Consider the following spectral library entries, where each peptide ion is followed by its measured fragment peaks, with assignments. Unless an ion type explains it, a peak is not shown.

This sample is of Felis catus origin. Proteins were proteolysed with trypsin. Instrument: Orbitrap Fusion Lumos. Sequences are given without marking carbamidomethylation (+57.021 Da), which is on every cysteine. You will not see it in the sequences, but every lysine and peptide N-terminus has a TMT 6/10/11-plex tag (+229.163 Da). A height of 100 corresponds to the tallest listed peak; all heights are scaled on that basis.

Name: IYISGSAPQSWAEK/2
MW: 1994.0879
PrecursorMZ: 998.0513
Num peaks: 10
230.170 100 intact tag
315.259 29 a1
343.254 65 b1
376.277 29 y1
506.319 48 b2
576.360 25 y3
619.396 50 b3
849.471 39 y5
1074.579 52 y7
1145.616 34 y8
How sure: very strong, 99%

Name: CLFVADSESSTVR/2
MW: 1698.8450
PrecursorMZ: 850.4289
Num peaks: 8
175.118 48 y1
230.170 100 intact tag
362.206 32 a1
390.201 62 b1
503.284 27 b2
650.352 23 b3
765.371 46 y7
820.458 21 b5
How sure: very strong, 99%

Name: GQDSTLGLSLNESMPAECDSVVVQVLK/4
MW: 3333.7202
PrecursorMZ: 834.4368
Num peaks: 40
169.096 7 int PA
171.149 6 int VV-CO
199.143 5 int VV
201.123 5 int LS
228.134 11 int LN
230.169 13 intact tag
240.133 6 int GLS-H2O
244.092 8 int QD
258.144 5 int GLS
298.139 18 int PAE
376.275 64 y1
458.169 10 int PAEC
489.358 100 y2
530.276 14 b3
573.196 26 int PAECD
588.426 48 y3
617.306 8 b4
660.226 12 int PAECDS
690.362 5 a5
698.471 5 y4-H2O
699.458 12 y4-NH3
700.343 13 b5-H2O
716.485 52 y4
718.355 46 b5
803.442 8 a6
815.552 46 y5
831.439 48 b6
836.959 7 y13++
888.459 73 b7
914.620 35 y6
973.553 8 a8
1001.543 44 b8
1070.562 25 b9-H2O
1088.574 32 b9
1100.720 6 y8
1183.643 10 b10-H2O
1201.657 14 b10
1375.768 5 y10
1531.771 7 b13
1644.804 5 b14-H2O
How sure: very strong, 99%

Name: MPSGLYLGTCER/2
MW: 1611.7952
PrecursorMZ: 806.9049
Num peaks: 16
136.075 9 Y immonium
175.119 18 y1
230.170 79 intact tag
333.216 40 a1
361.211 42 b1
602.319 9 b4
622.259 7 y5
687.404 6 a5
715.405 14 b5
797.903 7 prec-H2O++
878.463 17 b6
898.413 8 y7
1068.513 7 y9
1155.547 7 y10
1234.589 7 y11-H2O
1252.598 100 y11
How sure: very strong, 99%

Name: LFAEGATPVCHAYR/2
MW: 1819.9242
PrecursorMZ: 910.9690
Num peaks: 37
110.071 13 H immonium
175.118 20 y1
209.103 5 int HA
230.169 100 intact tag
315.258 46 a1
343.253 78 b1
357.157 9 int PVC
409.217 7 y3
462.326 16 a2
490.321 49 b2
529.251 8 y4-NH3
533.362 7 a3
546.278 15 y4
561.358 34 b3
565.254 8 int PVCHA
662.405 16 a4
690.399 31 b4
706.306 8 y5
706.863 9 b11++
742.379 18 b12++
747.421 24 b5
790.460 8 a6
818.457 26 b6
885.398 9 y7-NH3
901.496 9 b7-H2O
901.956 26 prec-H2O++
902.434 52 y7
919.504 46 b7
1003.474 15 y8
1074.507 11 y9
1087.629 8 a9
1115.624 16 b9
1131.529 64 y10
1260.568 23 y11
1275.651 17 b10
1331.607 53 y12
1478.674 73 y13
How sure: very strong, 99%